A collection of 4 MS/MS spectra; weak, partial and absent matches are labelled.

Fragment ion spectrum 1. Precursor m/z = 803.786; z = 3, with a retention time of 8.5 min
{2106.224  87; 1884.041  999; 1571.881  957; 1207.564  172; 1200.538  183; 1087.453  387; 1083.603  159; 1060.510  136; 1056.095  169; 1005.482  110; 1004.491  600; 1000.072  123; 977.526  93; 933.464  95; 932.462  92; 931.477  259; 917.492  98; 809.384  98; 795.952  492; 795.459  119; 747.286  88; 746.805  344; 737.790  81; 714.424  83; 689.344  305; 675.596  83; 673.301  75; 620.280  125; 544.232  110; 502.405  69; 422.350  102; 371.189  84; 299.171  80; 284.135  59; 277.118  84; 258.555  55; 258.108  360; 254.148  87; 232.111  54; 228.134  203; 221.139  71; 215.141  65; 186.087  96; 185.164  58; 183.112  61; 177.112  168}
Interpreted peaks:
228.13  b2
299.17  b3
714.42  y13 2+
1056.10  y19 2+
1884.04  y17
Top hit: INANLNNDLGNLLNRLLGMAKK
Estimated confidence: weak, 60%
Other contenders: anything else - weak, 40%
Likely interfering peptide: DM[Oxidation]TIAHLC[Carbamidomethyl]EIFEEINEDALK (3+, m/z 803.04): y6 689.34, y8 931.48, y9 1060.51, b9 1087.45, b10 1200.54

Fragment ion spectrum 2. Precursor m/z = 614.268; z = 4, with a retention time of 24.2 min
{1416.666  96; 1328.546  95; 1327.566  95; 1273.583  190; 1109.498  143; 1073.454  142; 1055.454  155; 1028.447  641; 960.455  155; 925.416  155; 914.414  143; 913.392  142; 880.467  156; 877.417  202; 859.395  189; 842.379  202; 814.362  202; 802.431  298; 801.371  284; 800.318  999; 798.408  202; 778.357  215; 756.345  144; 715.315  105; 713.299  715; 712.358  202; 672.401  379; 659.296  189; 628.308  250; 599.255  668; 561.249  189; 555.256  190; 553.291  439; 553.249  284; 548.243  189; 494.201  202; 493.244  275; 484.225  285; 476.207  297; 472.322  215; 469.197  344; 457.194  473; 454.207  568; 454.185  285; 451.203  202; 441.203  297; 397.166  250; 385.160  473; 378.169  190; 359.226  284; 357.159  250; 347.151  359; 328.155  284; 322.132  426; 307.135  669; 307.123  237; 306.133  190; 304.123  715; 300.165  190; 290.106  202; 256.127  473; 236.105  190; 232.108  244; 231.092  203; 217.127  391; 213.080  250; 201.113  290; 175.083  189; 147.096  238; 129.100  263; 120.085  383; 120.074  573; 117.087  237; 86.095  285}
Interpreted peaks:
86.10  L/I immonium
129.10  y1-H2O
304.12  b3-H2O
307.14  y2
322.13  b3
357.16  y5 2+
451.20  b4-H2O
454.21  y3
469.20  b4
548.24  b5-H2O
553.29  y4
555.26  y9-H2O 2+
713.30  y5
756.35  y13 2+
814.36  b7
925.42  b8-H2O
1028.45  y8
1109.50  b10-H2O
1327.57  b12
Top hit: SSFFPFTEPSAEVDISC[Carbamidomethyl]VFC[Carbamidomethyl]K
Estimated confidence: strong, 90%
Mods: carbamidomethylation on C17 and carbamidomethylation on C20; Molecular formula: C111H160N24O35S2; Bond coverage: 10 of 20; Source protein: Phenylalanine--tRNA ligase alpha subunit (pheS, P56146); Protein's organism: Helicobacter pylori

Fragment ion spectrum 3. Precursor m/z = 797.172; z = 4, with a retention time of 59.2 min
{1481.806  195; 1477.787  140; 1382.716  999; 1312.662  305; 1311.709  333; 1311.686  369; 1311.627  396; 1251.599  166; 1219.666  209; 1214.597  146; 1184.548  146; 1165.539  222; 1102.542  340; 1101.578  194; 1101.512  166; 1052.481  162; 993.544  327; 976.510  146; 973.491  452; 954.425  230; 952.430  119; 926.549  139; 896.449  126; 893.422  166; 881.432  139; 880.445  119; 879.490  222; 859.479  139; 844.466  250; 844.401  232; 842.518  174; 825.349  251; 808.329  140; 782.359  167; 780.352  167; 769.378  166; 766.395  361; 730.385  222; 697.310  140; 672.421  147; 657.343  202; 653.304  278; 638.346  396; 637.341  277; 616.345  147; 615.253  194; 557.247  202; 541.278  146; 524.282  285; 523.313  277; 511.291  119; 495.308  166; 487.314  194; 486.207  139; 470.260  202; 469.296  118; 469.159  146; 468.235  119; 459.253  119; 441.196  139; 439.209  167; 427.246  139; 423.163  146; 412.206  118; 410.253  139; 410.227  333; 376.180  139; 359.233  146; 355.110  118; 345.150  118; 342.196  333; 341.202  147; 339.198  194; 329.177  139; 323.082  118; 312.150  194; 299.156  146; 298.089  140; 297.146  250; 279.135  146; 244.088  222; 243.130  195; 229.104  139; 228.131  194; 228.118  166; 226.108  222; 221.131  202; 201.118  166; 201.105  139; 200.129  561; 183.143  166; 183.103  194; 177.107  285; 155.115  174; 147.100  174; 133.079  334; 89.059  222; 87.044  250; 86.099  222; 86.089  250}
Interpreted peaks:
86.10  L/I immonium
228.13  b2
524.28  b5
844.47  y7
973.49  y8
976.51  b9-NH3
993.54  b9
1311.69  y11
1382.72  y12
1481.81  y13
Top hit: NIPQALIDQLEEGGILVAPIQENNEQVIK
Estimated confidence: strong, 90%
Mods: none; Molecular formula: C140H233N37O47; Bond coverage: 8 of 28; Source protein: Protein-L-isoaspartate O-methyltransferase (pcm, P56133); Protein's organism: Helicobacter pylori

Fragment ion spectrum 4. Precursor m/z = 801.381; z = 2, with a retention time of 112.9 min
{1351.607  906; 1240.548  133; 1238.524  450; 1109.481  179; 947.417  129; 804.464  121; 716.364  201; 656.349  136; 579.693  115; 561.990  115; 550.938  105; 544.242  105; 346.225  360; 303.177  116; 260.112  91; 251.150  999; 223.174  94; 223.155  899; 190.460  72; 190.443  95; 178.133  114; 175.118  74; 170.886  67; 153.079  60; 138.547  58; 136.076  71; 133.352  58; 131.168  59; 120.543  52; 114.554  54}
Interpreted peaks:
136.08  Y immonium
175.12  y1
223.16  a2
251.15  b2
303.18  y2
346.23  b3-H2O
716.36  y6
1109.48  y9
1238.52  y10
1351.61  y11
Top hit: HLLEYDDVANEQR
Estimated confidence: very strong, 99%
Mods: none; Molecular formula: C68H104N20O25; Bond coverage: 6 of 12; Source protein: Protein translocase subunit SecA (secA, O25475); Protein's organism: Helicobacter pylori

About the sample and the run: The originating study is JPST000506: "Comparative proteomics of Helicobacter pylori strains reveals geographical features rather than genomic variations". Protease used: trypsin.